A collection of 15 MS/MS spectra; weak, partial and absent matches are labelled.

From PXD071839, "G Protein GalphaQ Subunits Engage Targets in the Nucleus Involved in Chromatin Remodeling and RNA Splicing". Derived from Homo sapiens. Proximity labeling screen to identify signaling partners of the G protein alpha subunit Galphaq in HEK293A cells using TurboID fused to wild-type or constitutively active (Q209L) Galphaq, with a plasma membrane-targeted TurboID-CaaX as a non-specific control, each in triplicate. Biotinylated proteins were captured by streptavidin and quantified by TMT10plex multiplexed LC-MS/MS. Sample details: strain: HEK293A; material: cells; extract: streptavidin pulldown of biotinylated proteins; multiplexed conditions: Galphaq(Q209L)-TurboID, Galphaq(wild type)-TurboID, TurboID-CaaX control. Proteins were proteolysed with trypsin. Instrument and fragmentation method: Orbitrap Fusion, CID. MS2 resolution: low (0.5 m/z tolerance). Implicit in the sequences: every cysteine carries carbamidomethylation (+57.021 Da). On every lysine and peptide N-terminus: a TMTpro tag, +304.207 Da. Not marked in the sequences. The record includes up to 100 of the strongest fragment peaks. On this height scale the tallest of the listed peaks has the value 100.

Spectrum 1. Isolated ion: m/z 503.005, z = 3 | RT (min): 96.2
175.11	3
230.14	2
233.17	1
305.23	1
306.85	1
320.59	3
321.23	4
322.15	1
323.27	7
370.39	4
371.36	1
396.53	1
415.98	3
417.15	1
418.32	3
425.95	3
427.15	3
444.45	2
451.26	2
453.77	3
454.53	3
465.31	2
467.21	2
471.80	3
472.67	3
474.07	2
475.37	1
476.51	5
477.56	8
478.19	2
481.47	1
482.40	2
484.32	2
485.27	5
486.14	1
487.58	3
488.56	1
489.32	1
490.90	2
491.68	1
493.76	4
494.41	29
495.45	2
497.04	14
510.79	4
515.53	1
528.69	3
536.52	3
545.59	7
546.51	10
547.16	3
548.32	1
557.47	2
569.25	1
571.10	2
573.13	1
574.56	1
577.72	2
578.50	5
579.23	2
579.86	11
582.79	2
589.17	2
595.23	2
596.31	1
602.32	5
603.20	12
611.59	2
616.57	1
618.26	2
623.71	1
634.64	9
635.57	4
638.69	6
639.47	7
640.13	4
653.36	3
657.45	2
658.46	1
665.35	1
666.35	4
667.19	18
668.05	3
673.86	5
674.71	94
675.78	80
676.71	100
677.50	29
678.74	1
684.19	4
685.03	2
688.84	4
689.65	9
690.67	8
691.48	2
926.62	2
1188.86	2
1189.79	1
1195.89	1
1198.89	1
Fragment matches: 175.11 is y(1), 418.32 is b(1), 425.95 is b(2)^2+, 497.04 is precursor-18^3+, 510.79 is b(4)^2+, 545.59 is y(7)^2+, 546.51 is b(5)^2+, 603.20 is b(6)^2+, 657.45 is y(6), 658.46 is y(6) isotope, 667.19 is b(7)^2+
Interpretation: LKGLALQR
Conf.: 70%

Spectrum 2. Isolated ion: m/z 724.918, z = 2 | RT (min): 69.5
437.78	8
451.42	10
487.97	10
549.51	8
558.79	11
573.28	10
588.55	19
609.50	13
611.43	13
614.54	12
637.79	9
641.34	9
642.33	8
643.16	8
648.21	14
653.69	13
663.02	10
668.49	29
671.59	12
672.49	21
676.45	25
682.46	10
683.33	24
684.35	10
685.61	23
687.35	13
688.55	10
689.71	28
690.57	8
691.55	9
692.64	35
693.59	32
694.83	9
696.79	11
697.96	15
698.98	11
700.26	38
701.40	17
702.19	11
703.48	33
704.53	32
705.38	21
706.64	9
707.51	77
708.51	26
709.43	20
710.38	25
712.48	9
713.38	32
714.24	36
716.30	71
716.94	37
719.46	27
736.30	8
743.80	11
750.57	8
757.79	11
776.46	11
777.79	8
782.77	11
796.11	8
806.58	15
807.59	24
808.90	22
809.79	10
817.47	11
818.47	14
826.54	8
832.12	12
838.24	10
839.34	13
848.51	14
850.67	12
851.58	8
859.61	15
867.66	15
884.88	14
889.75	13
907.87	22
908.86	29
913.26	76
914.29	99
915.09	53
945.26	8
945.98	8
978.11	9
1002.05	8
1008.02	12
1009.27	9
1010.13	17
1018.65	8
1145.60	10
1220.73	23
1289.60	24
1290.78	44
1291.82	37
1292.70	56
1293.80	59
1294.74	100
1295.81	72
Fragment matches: nothing assigned
Interpretation: no reliable match

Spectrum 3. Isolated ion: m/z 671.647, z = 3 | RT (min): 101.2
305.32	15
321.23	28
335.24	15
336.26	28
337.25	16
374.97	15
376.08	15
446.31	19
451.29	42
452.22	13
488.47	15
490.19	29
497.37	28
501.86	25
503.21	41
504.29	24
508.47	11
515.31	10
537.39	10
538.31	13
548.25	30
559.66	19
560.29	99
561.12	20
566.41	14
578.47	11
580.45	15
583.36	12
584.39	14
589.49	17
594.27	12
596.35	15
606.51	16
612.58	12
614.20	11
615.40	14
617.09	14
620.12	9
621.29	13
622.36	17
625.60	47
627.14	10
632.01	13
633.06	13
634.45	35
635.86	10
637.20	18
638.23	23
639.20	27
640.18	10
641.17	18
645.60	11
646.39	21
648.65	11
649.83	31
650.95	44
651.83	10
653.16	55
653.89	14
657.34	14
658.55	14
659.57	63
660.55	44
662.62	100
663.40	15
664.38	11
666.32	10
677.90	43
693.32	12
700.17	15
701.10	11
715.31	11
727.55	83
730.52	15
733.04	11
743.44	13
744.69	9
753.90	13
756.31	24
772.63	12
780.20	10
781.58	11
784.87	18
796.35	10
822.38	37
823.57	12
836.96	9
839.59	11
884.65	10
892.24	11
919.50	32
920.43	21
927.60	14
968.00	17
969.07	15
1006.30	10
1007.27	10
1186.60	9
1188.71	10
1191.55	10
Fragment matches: nothing assigned
Interpretation: no reliable match

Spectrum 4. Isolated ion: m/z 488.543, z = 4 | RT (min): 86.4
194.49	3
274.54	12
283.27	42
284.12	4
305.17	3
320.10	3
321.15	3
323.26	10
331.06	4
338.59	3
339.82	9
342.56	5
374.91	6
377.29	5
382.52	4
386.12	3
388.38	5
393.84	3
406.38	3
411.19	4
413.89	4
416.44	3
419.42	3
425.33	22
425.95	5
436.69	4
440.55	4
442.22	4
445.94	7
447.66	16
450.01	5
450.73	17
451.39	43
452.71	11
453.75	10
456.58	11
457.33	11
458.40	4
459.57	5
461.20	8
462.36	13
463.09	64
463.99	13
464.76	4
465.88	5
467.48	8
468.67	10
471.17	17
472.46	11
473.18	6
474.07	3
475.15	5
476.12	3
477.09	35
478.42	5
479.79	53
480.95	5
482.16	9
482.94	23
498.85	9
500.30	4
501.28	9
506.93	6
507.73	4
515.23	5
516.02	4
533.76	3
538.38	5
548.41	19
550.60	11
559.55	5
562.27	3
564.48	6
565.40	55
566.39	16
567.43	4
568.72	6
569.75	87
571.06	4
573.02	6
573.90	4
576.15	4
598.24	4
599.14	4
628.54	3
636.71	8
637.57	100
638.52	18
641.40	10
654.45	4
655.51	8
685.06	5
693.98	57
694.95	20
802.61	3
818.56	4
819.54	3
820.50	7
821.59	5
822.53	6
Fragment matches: nothing assigned
Interpretation: no peptide assigned

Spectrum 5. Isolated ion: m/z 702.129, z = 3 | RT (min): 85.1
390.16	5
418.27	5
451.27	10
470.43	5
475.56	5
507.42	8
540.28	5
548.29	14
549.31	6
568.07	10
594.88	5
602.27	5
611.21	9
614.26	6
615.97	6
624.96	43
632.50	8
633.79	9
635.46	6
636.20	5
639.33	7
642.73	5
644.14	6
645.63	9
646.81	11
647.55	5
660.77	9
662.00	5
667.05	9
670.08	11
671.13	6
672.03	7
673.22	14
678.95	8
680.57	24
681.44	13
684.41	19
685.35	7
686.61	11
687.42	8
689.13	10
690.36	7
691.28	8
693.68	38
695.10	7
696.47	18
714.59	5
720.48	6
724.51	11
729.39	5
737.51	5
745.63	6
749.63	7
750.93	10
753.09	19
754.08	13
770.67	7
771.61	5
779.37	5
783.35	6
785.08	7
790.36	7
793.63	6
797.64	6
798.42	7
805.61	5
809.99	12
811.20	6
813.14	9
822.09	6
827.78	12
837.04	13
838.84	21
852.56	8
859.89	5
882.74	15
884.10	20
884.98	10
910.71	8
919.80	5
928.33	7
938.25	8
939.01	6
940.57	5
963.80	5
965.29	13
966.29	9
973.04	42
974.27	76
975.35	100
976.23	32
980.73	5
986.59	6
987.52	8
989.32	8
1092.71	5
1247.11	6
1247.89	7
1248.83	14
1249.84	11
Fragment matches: nothing assigned
Interpretation: no reliable match

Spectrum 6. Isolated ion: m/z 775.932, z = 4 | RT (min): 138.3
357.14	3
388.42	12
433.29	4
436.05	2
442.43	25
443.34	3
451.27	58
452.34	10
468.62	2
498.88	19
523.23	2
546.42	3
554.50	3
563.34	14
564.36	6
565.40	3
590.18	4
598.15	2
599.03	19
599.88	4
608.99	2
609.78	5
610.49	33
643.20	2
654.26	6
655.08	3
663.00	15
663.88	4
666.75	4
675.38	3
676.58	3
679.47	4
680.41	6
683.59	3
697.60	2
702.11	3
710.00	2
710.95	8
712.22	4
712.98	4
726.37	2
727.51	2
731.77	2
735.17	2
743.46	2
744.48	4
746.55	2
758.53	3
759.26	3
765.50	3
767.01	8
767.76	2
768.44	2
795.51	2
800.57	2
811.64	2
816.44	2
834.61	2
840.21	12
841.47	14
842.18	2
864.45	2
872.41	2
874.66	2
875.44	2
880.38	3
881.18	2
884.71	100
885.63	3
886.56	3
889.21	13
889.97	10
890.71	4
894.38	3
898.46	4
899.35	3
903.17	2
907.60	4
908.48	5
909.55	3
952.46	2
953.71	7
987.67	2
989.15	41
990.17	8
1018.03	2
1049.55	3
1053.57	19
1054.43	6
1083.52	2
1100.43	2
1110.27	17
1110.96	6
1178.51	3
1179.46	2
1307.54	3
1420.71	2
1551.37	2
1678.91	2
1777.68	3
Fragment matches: 433.29 is y(1)-18, 451.27 is y(1), 452.34 is y(1) isotope, 546.42 is y(2)-18, 710.95 is y(10)^2+ or b(9)^2+, 884.71 is b(12)^2+, 889.21 is y(13)-18^2+, 908.48 is b(5), 909.55 is b(5) isotope
Interpretation: TTRNMERLNLFSLDPDIDTLK
Conf.: 35%

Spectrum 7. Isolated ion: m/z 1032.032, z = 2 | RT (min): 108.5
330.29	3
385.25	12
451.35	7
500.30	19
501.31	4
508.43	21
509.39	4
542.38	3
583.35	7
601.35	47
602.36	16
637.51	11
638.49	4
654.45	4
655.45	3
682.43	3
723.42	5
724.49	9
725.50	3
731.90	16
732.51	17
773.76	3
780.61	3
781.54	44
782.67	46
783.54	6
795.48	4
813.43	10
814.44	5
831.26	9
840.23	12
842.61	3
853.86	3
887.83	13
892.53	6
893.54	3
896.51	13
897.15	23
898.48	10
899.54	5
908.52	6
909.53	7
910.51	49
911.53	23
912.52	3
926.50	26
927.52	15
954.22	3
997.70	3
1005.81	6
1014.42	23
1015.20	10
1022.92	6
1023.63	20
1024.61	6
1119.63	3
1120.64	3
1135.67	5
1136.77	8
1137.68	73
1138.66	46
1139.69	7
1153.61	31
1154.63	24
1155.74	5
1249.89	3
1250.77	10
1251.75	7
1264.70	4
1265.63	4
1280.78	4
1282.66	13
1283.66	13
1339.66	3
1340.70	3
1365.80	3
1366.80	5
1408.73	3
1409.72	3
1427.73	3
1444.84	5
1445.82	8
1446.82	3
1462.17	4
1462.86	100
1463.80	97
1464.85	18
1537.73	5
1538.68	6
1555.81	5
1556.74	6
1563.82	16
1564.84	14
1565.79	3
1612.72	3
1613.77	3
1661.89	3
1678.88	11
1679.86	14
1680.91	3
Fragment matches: nothing assigned
Interpretation: no reliable match

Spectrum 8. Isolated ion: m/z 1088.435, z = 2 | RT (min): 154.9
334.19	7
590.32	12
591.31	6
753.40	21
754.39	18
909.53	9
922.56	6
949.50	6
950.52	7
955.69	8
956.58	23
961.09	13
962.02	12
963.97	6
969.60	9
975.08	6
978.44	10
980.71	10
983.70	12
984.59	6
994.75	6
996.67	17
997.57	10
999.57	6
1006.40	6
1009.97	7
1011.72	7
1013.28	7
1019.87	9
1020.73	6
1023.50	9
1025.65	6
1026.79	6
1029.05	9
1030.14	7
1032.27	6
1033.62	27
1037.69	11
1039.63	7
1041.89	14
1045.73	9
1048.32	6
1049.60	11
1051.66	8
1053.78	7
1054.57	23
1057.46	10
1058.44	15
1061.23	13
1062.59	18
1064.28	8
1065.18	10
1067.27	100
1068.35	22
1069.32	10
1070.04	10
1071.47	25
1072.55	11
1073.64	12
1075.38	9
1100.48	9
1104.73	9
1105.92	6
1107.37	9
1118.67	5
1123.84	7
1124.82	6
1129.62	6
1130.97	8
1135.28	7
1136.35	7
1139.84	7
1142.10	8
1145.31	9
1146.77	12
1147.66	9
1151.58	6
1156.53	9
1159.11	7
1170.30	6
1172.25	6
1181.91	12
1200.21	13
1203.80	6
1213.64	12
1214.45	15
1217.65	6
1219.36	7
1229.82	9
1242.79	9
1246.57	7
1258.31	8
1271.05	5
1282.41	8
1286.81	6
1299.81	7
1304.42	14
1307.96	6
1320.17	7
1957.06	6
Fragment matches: nothing assigned
Interpretation: unknown

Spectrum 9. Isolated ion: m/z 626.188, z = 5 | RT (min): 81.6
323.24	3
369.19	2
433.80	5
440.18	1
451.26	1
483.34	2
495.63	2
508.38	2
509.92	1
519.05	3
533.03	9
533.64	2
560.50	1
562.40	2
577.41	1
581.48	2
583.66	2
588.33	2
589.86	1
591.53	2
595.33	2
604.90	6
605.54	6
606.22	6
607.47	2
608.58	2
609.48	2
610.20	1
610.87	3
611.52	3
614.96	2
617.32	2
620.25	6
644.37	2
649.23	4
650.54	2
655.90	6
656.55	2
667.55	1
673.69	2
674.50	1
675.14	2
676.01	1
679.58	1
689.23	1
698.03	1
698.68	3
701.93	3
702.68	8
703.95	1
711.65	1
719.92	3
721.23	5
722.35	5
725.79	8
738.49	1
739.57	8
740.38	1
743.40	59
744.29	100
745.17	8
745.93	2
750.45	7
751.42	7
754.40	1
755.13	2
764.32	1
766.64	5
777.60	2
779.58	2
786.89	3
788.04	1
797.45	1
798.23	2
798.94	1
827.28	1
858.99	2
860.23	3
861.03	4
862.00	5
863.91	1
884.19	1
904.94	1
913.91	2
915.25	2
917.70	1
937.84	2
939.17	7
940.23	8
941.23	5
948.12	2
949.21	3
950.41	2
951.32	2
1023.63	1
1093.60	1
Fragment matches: nothing assigned
Interpretation: no confident match

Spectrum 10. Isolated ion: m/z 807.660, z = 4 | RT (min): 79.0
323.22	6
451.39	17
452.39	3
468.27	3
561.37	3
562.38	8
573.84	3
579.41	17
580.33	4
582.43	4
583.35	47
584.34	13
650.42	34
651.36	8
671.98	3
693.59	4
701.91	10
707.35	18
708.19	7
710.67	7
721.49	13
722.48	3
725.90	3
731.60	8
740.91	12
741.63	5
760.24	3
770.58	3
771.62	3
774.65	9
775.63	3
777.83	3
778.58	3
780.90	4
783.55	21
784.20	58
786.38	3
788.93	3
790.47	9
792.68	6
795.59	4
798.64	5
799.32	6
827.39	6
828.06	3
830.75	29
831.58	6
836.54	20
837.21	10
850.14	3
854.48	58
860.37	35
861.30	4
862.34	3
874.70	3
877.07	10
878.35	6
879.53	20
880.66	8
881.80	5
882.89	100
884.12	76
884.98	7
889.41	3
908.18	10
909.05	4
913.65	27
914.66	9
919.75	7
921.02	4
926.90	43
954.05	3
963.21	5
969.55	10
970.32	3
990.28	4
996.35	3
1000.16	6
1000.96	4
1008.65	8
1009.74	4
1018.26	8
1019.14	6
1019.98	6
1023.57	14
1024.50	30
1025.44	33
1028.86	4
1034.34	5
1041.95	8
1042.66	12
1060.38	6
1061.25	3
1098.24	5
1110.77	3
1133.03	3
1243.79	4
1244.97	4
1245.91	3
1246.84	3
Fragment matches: nothing assigned
Interpretation: no confident match

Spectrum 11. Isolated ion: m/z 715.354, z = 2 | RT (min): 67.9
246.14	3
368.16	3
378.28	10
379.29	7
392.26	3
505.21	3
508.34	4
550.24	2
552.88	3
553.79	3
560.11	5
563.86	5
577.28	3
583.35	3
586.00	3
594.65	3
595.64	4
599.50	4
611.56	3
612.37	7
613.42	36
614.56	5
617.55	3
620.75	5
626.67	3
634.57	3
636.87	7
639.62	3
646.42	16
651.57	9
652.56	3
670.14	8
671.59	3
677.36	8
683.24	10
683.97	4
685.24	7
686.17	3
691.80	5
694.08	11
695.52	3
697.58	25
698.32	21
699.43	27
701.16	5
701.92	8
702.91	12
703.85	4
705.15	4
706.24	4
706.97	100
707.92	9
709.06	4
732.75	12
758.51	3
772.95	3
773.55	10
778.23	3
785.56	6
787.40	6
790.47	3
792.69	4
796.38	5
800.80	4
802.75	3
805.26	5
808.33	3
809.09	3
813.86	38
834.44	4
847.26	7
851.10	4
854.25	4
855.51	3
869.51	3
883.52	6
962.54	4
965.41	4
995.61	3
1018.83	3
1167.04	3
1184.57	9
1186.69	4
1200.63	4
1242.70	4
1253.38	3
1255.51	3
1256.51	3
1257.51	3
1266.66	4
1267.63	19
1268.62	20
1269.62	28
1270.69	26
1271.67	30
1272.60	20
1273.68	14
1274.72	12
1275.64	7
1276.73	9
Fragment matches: nothing assigned
Interpretation: not identified

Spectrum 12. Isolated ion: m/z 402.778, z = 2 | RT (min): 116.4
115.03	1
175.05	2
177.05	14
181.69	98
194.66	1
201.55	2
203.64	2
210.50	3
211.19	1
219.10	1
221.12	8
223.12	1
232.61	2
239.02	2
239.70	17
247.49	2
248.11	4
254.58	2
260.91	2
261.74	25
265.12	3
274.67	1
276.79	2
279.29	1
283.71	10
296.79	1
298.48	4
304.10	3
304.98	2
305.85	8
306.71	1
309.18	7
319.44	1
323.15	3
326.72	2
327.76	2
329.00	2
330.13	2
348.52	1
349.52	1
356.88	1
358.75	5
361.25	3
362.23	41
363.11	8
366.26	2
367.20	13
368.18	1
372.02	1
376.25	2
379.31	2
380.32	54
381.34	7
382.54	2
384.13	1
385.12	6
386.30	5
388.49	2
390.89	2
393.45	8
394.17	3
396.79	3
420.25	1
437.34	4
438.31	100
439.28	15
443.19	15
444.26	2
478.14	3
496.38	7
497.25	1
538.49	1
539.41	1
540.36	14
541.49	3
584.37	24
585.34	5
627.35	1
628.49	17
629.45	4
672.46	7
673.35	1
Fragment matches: nothing assigned
Interpretation: unidentified

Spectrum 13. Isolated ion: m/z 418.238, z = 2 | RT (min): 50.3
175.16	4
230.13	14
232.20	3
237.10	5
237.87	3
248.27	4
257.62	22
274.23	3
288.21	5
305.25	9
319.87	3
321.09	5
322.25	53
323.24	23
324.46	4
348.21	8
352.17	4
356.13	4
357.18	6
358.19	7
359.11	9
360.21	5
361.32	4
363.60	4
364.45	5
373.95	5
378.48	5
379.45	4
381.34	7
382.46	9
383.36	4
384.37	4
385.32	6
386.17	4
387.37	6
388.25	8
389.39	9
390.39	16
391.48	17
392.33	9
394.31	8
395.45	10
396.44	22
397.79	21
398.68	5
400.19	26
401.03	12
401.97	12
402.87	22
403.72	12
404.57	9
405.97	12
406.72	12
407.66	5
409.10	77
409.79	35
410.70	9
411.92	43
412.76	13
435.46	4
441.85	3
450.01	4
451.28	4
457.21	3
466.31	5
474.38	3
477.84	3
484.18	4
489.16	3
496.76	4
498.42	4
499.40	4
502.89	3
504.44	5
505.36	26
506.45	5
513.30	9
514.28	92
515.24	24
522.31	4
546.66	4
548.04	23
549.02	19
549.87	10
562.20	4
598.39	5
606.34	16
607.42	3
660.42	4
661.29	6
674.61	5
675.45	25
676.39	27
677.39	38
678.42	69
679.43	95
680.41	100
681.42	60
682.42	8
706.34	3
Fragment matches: nothing assigned
Interpretation: unknown

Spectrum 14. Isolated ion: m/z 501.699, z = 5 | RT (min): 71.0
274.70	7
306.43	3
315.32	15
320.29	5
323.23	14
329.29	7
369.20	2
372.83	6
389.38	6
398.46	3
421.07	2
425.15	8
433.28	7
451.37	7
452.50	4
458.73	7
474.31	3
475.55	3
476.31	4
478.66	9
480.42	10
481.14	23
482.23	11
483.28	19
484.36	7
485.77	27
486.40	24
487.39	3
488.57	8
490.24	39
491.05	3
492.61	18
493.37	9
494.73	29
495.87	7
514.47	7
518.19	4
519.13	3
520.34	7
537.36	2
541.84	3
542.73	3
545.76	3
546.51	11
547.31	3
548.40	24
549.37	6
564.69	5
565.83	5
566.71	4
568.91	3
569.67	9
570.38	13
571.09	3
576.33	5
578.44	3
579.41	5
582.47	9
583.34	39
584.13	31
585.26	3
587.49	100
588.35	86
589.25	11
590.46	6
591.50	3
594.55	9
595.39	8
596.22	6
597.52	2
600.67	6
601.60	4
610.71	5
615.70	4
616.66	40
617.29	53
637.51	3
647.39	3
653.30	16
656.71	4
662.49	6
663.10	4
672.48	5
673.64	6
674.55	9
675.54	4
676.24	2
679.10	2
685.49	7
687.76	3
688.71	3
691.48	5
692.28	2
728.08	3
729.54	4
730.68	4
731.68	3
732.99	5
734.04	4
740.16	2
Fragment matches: nothing assigned
Interpretation: unassigned

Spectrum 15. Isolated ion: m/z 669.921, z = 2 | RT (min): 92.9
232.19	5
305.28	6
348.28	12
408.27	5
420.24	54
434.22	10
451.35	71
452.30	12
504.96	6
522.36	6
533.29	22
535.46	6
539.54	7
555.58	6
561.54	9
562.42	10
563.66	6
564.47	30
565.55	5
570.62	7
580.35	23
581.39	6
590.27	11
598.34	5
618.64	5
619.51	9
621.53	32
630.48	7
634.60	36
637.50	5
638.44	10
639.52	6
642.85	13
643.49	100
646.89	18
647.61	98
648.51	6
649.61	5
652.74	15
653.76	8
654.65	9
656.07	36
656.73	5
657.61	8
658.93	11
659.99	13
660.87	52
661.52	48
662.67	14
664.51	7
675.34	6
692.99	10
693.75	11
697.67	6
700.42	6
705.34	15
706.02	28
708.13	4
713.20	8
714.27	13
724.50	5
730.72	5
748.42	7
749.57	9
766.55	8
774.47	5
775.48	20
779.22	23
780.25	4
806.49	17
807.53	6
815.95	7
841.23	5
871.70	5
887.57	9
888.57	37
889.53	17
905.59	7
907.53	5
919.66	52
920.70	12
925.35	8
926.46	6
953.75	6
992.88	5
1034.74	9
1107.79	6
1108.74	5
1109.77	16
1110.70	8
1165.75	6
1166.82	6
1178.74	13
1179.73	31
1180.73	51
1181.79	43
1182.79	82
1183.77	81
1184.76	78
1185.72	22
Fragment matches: 420.24 is b(1), 451.35 is y(1), 452.30 is y(1) isotope, 533.29 is b(2), 562.42 is a(3), 564.47 is y(2), 565.55 is y(2) isotope, 590.27 is b(3), 660.87 is precursor-18^2+, 749.57 is y(4), 775.48 is b(5), 806.49 is y(5), 807.53 is y(5) isotope, 888.57 is b(6), 889.53 is b(6) isotope, 919.66 is y(6), 920.70 is y(6) isotope
Interpretation: DLGGQIK
Conf.: 65%
Close rivals: DINGAIK, 10%; DLQGGIK, 5%
Different peptides fit this precursor.